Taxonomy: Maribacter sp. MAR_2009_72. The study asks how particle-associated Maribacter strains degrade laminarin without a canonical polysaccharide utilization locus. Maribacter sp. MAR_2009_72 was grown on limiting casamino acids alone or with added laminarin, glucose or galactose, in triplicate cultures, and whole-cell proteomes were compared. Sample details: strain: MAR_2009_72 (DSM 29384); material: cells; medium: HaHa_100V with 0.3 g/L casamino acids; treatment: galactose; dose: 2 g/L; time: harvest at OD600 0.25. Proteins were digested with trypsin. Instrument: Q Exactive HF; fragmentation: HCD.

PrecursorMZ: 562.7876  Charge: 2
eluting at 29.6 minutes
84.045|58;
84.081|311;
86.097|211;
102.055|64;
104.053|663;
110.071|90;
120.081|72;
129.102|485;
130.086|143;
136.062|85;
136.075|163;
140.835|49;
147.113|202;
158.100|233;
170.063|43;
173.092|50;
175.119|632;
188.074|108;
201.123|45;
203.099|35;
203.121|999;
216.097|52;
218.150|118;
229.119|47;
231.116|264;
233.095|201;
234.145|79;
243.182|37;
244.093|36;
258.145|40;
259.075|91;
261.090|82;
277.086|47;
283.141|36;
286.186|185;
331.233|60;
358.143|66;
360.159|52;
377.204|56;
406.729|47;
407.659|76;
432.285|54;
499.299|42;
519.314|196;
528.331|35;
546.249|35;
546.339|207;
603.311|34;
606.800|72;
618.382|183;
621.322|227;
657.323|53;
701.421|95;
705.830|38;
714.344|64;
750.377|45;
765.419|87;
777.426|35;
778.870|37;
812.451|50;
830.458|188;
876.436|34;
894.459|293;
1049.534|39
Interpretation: MVEM[Oxidation]VSTIAK (0.99)
Mods: oxidation on M4
Error: -1.0 ppm
Explained intensity: 58%
Backbone bonds with an ion: 8 of 9
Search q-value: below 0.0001
Order taken from the database: M1-V2
Fragment matches: 84.045 [immonium E-H2O] | 84.081 [immonium K-NH3] | 86.097 [immonium L/I] | 102.055 [immonium E] | 104.053 [immonium M] | 129.102 [y1-H2O] | 130.086 [y1-NH3] | 147.113 [y1] | 201.123 [y2-NH3] | 203.121 [a2] | 218.150 [y2] | 229.119 [int VE] | 231.116 [b2] | 259.075 [int EM[Oxidation]-H2O] | 277.086 [int EM[Oxidation]] | 331.233 [y3] | 360.159 [b3] | 432.285 [y4] | 519.314 [y5] | 618.382 [y6] | 701.421 [y7-CH4SO] | 765.419 [y7] | 830.458 [y8-CH4SO] | 894.459 [y8]